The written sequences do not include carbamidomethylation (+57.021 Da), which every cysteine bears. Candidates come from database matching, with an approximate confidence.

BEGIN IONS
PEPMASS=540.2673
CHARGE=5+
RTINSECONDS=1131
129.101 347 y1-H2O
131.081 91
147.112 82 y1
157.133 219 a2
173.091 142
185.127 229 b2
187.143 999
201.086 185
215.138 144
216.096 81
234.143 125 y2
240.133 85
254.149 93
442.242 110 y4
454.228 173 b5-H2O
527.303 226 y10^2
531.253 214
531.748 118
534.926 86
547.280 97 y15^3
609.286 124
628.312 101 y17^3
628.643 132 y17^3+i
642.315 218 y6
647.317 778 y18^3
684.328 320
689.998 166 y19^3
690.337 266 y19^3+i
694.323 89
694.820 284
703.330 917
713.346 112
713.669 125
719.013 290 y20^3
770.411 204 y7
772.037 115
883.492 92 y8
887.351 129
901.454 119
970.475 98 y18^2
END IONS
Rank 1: LAEASASQGNEARDEDVAIKAEHASK, high
Formula: C110H181N35O44 | Theoretical neutral mass: 2696.3002 Da | From protein: LIM zinc-binding domain-containing protein (tag-273, A0A061AD47) | Species: Caenorhabditis elegans | Order not fixed by the main ion series: L1-A2, E3-A6, N10-E11, A12-D16, V17-A18, A21-E22, H23-A24

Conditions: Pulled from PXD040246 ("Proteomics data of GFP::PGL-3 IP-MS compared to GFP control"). Species: Caenorhabditis elegans. Conditions of this sample: material: embryos; treatment: heat stress (26 °C); extract: GFP-Trap immunoprecipitation. Protein cleavage by trypsin. Measured on Orbitrap Exploris 480 (HCD).